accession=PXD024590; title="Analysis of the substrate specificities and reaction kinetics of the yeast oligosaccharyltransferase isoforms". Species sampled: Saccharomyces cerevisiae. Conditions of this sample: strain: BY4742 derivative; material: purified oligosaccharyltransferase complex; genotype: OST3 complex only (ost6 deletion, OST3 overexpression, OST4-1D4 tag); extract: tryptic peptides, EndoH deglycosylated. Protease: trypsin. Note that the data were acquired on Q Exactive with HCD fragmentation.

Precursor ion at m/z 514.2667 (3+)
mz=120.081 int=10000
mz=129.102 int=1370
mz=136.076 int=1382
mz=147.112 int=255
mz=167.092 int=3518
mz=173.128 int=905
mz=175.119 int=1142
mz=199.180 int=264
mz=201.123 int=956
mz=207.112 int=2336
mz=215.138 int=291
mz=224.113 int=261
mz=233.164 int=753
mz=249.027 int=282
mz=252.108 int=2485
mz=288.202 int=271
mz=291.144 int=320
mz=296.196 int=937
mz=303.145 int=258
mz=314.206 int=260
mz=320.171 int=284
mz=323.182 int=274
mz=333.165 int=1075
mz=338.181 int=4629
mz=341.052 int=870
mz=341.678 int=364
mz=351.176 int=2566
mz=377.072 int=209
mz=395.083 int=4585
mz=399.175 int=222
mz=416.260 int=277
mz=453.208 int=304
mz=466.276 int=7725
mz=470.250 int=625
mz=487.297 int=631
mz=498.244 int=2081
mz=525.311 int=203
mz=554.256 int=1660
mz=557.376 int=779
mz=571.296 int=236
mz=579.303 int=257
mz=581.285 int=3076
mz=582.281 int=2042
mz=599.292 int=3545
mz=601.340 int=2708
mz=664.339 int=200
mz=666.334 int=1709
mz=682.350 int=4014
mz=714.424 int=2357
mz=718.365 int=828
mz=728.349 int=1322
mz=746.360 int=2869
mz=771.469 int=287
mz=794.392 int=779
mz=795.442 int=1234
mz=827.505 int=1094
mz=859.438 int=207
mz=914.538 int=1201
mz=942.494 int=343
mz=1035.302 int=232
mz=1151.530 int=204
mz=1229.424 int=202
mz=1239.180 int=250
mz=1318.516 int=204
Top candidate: H(cam)GVFTFLTDYRK
Estimated confidence: 0.55
Could also be: (cam)-HGVFTFLTDYRK (0.20); another sequence or form (0.25)
Peak annotations, taking the likeliest candidate:
y1+: 147.112
y3+: 466.276
y5+: 682.350
y5++: 341.678
y7+: 942.494
b2+: 252.108
b3+: 351.176
b4+: 498.244
b5+: 599.292
b6+: 746.360
b7+: 859.438
y1-H2O+: 129.102
y5-H2O+: 664.339
b3-H2O+: 333.165
b5-H2O+: 581.285
b5-H2O++: 291.144
b6-H2O+: 728.349
a1+: 167.092
a2+: 224.113
a3+: 323.182
a4+: 470.250
a5+: 571.296
a6+: 718.365
int(LT): 215.138
int(YR): 320.171
imm F: 120.081
imm Y: 136.076